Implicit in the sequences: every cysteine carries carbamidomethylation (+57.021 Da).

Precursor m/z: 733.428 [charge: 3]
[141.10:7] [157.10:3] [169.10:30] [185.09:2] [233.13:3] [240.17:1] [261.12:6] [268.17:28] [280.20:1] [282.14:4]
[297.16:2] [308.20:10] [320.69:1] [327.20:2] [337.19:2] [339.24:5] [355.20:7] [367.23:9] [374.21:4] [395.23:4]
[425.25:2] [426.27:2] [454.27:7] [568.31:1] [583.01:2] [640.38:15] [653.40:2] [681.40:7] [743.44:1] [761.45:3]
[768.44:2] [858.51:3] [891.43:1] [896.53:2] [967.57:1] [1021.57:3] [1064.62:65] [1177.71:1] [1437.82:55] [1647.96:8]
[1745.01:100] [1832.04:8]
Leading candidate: PAVVSPPIPYIPAGAKPPTGLR (confidence 0.99)
Mods: none
Molecular formula: C104H168N26O26
Calculated monoisotopic mass: 2197.2623 Da
Intensity explained: 95%
Backbone bonds with an ion: 12 of 21
Taxon: Caenorhabditis elegans
Precursor neutral mass: 2197.262 Da
Order taken from the database: P1-A2, P7-I8, G14-K16, P17-R22
Peak identities:
[141.10:7] [a2] [157.10:3] [internal SP-CO] [169.10:30] [b2] [185.09:2] [internal SP] [233.13:3] [internal PY-CO] [240.17:1] [a3] [261.12:6] [internal PY] [268.17:28] [b3] [280.20:1] [?] [282.14:4] [internal SPP]
[297.16:2] [internal PAGA] [308.20:10] [internal PPI] [320.69:1] [y6^2] [327.20:2] [?] [337.19:2] [?] [339.24:5] [a4] [355.20:7] [?] [367.23:9] [b4] [374.21:4] [internal IPY] [395.23:4] [internal SPPI]
[425.25:2] [internal PAGAK] [426.27:2] [a5] [454.27:7] [b5] [568.31:1] [internal PPIPY] [583.01:2] [?] [640.38:15] [y6] [653.40:2] [?] [681.40:7] [internal PPIPYI] [743.44:1] [b8-H2O] [761.45:3] [b8]
[768.44:2] [?] [858.51:3] [b9] [891.43:1] [?] [896.53:2] [y9] [967.57:1] [y10] [1021.57:3] [b10] [1064.62:65] [y11] [1177.71:1] [y12] [1437.82:55] [y14] [1647.96:8] [y16]
[1745.01:100] [y17] [1832.04:8] [y18]

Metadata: Species of origin: Caenorhabditis elegans. The protease used was trypsin. The instrument was Q Exactive. Peaks come from MaxQuant's processed lists, in which most multiply charged fragments are given as 1+.